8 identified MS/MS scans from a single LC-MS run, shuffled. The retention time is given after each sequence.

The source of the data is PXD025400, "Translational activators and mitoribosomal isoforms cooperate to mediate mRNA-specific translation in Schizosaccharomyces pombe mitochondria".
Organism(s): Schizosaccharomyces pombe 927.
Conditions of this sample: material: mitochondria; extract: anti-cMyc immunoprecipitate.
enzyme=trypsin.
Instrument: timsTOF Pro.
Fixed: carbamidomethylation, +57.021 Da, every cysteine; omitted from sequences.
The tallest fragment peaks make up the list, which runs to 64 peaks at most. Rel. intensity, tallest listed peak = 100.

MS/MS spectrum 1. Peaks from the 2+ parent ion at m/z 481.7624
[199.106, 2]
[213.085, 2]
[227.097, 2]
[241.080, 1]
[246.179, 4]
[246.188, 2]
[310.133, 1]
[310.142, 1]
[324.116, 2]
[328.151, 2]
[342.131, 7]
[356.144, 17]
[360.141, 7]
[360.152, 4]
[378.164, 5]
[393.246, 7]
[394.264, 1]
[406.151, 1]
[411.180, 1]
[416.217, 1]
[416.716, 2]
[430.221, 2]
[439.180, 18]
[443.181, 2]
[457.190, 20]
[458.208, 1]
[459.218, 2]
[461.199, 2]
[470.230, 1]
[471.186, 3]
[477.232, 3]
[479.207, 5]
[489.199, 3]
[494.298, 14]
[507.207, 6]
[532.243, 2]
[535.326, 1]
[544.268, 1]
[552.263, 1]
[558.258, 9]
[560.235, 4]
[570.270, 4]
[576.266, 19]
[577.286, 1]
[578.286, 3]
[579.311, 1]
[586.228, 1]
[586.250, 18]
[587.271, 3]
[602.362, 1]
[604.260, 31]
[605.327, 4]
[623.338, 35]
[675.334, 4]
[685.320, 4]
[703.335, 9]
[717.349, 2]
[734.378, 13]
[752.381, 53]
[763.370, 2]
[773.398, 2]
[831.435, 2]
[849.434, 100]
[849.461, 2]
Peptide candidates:
1) LPEETFVK (99%)
Annotated peaks:
- 246.18: y_2
- 342.13: int. EET-H2O
- 356.14: int. PEE
- 360.14: int. EET
- 360.15: int. ETF-H2O
- 378.16: int. ETF
- 393.25: y_3
- 416.22: y_7-H2O^2+
- 416.72: y_7-NH3^2+
- 457.19: int. PEET
- 477.23: int. ETFV
- 494.30: y_4
- 507.21: int. EETF
- 552.26: b_5-H2O
- 570.27: b_5
- 604.26: int. PEETF
- 605.33: y_5-H2O
- 623.34: y_5
- 717.35: b_6
- 734.38: y_6-H2O
- 752.38: y_6
- 831.44: y_7-H2O
- 849.43: y_7
Elution time: 53.8 minutes

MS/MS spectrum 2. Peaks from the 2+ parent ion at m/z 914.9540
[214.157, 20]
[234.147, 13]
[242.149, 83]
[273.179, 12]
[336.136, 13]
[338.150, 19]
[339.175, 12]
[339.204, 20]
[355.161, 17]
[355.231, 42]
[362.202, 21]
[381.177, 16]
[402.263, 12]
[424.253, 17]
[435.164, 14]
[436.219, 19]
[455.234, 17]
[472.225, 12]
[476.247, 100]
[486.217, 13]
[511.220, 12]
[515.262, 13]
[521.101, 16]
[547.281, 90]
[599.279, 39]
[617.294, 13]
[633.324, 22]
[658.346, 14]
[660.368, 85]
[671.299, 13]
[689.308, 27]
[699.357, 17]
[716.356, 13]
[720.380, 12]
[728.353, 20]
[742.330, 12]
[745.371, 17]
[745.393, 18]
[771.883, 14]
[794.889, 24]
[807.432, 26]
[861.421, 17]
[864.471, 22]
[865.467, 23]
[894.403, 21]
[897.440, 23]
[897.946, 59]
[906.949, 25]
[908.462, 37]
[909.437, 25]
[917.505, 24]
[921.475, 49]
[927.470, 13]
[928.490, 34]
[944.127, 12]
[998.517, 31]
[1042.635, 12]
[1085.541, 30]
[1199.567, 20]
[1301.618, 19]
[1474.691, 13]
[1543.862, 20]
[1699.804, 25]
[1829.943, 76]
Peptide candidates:
1) LQLSSTDYGGFLANQSK (99%)
Annotated peaks:
- 214.16: a_2
- 234.15: y_2
- 242.15: b_2
- 355.23: b_3
- 362.20: y_3
- 424.25: b_4-H2O
- 476.25: y_4
- 547.28: y_5
- 660.37: y_6
- 728.35: b_7-NH3
- 745.37: b_7
- 807.43: y_7
- 921.48: y_9
- 1199.57: y_11
- 1474.69: y_14
Elution time: 74.1 minutes

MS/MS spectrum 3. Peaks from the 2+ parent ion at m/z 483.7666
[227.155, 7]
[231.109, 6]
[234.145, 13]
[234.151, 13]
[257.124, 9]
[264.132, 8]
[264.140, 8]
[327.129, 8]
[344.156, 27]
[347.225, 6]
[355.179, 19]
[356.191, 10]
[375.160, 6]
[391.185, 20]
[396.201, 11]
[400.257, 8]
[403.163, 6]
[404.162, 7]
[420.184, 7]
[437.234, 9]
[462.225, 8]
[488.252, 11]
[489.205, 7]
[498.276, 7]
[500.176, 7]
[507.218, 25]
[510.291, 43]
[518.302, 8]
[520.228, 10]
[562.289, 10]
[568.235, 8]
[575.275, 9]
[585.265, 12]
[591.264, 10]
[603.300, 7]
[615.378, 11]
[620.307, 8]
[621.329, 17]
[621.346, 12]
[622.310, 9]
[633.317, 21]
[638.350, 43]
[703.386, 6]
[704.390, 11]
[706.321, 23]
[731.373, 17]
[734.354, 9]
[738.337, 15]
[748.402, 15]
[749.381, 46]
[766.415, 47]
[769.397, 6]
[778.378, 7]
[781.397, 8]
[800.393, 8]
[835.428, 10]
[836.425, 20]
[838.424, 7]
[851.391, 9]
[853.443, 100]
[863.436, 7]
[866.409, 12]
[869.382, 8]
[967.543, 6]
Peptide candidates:
1) LSQQYLSK (99%)
Annotated peaks:
- 234.15: y_2
- 257.12: int. QQ
- 344.16: int. SQQ
- 347.23: y_3
- 507.22: int. SQQY
- 510.29: y_4
- 620.31: b_5
- 621.33: y_5-NH3
- 638.35: y_5
- 748.40: y_6-H2O
- 749.38: y_6-NH3
- 766.42: y_6
- 835.43: y_7-H2O
- 836.43: y_7-NH3
- 853.44: y_7
Elution time: 36.4 minutes

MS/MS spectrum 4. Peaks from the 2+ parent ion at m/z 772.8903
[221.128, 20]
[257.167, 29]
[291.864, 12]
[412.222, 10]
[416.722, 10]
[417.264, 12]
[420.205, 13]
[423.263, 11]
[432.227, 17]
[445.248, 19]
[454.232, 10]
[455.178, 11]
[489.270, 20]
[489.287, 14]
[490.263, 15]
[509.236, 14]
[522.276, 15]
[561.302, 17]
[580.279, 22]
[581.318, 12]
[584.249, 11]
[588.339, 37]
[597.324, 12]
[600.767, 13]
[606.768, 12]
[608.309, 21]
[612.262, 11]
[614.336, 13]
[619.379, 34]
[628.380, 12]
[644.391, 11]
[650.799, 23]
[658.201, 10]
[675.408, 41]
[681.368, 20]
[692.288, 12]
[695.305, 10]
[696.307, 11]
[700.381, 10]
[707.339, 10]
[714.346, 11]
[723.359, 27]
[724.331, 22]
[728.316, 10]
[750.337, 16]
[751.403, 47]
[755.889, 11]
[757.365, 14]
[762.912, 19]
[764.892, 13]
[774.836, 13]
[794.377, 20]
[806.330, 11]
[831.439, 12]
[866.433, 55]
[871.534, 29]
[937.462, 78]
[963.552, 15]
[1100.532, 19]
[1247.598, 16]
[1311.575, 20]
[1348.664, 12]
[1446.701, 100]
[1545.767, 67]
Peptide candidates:
1) VPTFYADYVNEVK (99%)
Annotated peaks:
- 445.25: b_4
- 489.27: y_4
- 580.28: int. PTFYA
- 588.34: y_5
- 608.31: b_5
- 695.31: int. PTFYAD
- 714.35: y_12-H2O^2+
- 723.36: y_12^2+
- 751.40: y_6
- 794.38: b_7
- 866.43: y_7
- 937.46: y_8
- 1100.53: y_9
- 1247.60: y_10
- 1348.66: y_11
Elution time: 74.9 minutes

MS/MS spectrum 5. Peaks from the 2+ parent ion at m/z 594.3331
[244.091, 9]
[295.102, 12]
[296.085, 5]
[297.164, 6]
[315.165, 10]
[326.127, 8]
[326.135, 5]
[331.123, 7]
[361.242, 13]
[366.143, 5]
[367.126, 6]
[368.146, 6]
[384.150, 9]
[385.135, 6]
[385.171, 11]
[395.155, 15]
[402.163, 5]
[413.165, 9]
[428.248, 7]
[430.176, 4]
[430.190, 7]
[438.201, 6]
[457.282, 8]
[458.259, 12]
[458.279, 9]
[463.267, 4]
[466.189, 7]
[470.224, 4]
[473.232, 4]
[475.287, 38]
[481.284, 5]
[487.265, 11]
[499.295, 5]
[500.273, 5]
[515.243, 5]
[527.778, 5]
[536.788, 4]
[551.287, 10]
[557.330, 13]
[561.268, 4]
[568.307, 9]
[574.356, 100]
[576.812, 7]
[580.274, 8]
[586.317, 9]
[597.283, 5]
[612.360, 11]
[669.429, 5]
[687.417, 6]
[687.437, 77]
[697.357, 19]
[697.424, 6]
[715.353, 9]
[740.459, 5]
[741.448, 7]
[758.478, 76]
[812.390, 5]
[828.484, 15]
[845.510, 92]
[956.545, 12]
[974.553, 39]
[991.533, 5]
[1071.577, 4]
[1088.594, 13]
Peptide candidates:
1) VNESAIVNTLK (99%)
Annotated peaks:
- 244.09: int. NE
- 315.17: a_3
- 326.14: b_3-NH3
- 331.12: int. NES
- 361.24: y_3
- 402.16: int. NESA
- 413.17: b_4-NH3
- 428.25: int. IVNT
- 430.19: b_4
- 457.28: y_4-H2O
- 458.26: y_4-NH3
- 475.29: y_4
- 557.33: y_5-NH3
- 574.36: y_5
- 597.28: b_6-NH3
- 669.43: y_6-H2O
- 687.44: y_6
- 740.46: y_7-H2O
- 741.45: y_7-NH3
- 758.48: y_7
- 828.48: y_8-NH3
- 845.51: y_8
- 956.55: y_9-H2O
- 974.55: y_9
- 1071.58: y_10-NH3
- 1088.59: y_10
Elution time: 58.8 minutes

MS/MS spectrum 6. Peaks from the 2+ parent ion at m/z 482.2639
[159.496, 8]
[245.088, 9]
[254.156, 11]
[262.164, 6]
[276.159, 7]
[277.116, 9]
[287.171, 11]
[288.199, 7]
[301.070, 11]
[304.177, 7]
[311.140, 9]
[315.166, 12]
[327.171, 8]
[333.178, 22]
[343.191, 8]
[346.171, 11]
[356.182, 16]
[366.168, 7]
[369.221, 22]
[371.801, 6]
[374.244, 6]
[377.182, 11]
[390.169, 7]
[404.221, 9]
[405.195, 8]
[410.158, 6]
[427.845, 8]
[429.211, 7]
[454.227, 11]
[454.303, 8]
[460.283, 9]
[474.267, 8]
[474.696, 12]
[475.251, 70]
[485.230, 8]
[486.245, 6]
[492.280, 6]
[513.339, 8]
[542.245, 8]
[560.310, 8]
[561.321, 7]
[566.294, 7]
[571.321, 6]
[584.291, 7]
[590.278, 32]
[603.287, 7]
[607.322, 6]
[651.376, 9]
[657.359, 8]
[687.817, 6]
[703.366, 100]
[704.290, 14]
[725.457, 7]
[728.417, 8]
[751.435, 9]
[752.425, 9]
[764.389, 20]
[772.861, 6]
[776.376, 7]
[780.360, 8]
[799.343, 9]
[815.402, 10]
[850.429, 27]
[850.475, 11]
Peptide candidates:
1) IFLDAAEGK (99%)
Annotated peaks:
- 315.17: y_3-H2O
- 333.18: y_3
- 374.24: b_3
- 475.25: y_5
- 560.31: b_5
- 590.28: y_6
- 703.37: y_7
- 850.43: y_8
Elution time: 56.1 minutes

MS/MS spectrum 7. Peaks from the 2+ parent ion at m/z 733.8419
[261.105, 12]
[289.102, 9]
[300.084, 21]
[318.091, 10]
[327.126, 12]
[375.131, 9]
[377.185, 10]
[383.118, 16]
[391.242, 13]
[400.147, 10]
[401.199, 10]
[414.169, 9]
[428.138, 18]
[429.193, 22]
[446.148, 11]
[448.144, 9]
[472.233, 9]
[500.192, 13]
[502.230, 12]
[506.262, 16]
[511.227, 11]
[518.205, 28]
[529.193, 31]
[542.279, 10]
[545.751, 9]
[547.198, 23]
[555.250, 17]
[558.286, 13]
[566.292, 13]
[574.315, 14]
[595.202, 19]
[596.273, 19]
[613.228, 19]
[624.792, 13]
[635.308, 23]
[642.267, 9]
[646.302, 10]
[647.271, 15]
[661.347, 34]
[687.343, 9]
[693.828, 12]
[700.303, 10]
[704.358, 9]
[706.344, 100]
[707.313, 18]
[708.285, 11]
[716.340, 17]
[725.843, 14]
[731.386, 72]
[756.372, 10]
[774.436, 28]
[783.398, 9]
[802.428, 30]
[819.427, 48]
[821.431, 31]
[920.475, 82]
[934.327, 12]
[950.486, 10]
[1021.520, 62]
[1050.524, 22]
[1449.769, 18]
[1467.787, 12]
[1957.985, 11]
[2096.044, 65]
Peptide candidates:
1) DSDQTTIAEDLMK (99%)
Annotated peaks:
- 300.08: b_3-H2O
- 318.09: b_3
- 391.24: y_3
- 428.14: b_4-H2O
- 446.15: b_4
- 506.26: y_4
- 529.19: b_5-H2O
- 547.20: b_5
- 566.29: y_10-H2O^2+
- 635.31: y_5
- 706.34: y_6
- 819.43: y_7
- 920.48: y_8
- 1021.52: y_9
Elution time: 70.3 minutes

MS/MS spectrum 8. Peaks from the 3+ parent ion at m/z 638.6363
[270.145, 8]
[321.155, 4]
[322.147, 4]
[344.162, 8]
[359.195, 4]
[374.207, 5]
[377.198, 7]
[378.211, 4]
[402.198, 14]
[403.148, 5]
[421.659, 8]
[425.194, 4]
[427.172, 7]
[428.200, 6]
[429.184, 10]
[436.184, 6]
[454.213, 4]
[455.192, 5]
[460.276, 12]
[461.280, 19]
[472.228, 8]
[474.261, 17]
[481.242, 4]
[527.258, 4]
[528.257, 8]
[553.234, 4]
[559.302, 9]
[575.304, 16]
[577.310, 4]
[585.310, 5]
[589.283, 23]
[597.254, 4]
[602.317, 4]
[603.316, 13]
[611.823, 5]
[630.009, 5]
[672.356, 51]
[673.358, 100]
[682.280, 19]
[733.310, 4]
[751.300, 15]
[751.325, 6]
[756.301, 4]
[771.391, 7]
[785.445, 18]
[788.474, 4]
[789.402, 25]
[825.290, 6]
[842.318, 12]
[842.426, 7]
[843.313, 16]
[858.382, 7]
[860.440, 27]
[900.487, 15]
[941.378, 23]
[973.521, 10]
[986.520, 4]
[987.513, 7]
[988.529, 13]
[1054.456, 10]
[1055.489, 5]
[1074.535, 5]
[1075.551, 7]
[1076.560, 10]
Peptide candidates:
1) NAHTEECVLATVDPTEK (99%)
Annotated peaks:
- 359.20: y_3-H2O
- 377.20: y_3
- 421.66: b_7^2+
- 474.26: y_4
- 553.23: b_5
- 589.28: y_5
- 682.28: b_6
- 771.39: y_7-H2O
- 789.40: y_7
- 825.29: b_7-NH3
- 842.32: b_7
- 842.43: y_8-H2O
- 860.44: y_8
- 941.38: b_8
- 973.52: y_9
- 1054.46: b_9
Elution time: 56.7 minutes